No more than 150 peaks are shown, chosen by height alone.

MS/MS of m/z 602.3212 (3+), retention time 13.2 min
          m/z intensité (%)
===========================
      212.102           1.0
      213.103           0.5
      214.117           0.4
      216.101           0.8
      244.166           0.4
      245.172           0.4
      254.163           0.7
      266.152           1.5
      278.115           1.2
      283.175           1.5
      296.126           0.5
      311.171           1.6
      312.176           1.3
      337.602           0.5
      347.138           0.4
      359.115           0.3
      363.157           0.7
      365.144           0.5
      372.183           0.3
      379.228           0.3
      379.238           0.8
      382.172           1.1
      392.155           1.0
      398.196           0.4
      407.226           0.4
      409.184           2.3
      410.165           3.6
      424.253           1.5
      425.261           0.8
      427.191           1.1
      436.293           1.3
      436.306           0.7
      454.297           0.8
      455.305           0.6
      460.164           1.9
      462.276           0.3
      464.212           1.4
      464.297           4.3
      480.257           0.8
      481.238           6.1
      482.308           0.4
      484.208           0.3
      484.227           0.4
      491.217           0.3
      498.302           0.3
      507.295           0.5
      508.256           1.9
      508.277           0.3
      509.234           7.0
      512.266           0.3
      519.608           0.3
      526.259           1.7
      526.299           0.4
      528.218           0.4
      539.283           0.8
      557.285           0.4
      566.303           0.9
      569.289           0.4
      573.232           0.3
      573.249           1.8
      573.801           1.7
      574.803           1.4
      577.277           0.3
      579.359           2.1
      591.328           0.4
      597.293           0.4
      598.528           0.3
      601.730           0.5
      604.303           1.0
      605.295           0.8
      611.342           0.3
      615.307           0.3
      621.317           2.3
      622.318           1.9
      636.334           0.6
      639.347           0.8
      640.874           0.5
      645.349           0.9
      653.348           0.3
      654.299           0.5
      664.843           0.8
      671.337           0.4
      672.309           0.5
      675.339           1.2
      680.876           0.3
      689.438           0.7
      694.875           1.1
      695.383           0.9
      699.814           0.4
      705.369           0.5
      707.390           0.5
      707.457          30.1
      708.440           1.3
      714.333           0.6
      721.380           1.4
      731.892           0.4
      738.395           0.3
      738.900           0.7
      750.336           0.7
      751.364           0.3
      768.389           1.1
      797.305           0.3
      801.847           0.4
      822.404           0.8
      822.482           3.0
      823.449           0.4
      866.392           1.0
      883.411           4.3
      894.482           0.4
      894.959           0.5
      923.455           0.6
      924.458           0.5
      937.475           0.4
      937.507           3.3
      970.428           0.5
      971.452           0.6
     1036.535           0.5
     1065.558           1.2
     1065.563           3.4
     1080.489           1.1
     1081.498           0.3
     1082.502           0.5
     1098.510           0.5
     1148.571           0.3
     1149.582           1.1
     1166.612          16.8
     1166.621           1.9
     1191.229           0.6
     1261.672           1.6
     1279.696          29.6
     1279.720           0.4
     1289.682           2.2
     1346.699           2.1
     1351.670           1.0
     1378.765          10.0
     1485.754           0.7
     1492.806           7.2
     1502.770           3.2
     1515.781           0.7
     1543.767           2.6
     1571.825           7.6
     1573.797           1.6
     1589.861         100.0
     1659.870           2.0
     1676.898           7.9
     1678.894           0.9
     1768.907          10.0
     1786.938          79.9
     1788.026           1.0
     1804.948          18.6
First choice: QSPNVLTQDDPRPLPK - very high
Mods: none; Calculated monoisotopic mass: 1803.9479 Da; Cleavages seen: 12 of 15; Organism: Akkermansia muciniphila; Measured neutral mass: 1803.942 Da
Labelled peaks: 212.102 is internal PN | 214.117 is internal NV | 244.166 is y2 | 254.163 is internal PR | 296.126 is b3-17 | 311.171 is internal PNV | 409.184 is b4-18 | 410.165 is b4-17 | 424.253 is internal PNVL | 425.261 is internal PNVL+i | 427.191 is b4 | 436.293 is y4-18 | 454.297 is y4 | 460.164 is internal TQDD | 464.297 is internal PRPL | 509.234 is b5-17 | 526.259 is b5 | 639.347 is b6 | 680.876 is y12-18(2+) | 707.457 is y6 | 738.395 is y13-17(2+) | 822.482 is y7 | 937.507 is y8 | 1065.563 is y9 | 1080.489 is b10-18 | 1081.498 is b10-18+i | 1082.502 is b10-18+2i | 1098.510 is b10 | 1149.582 is y10-17 | 1166.612 is y10 | 1279.696 is y11 | 1378.765 is y12 | 1492.806 is y13 | 1543.767 is b14-18 | 1589.861 is y14 | 1659.870 is y15-17 | 1676.898 is y15 | 1804.948 is parent

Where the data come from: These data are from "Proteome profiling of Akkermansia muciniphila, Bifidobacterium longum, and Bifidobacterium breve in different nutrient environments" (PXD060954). The material is from Akkermansia muciniphila ATCC BAA-835. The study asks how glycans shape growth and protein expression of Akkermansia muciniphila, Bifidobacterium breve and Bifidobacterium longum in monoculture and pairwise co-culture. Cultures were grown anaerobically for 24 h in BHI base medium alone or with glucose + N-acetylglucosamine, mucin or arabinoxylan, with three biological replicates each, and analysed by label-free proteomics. The sample: strain: ATCC BAA-835; treatment: monoculture; medium: BHI base medium; material: cell pellet; time: 24 h. Digestion enzyme: trypsin. MS/MS acquired on timsTOF Pro.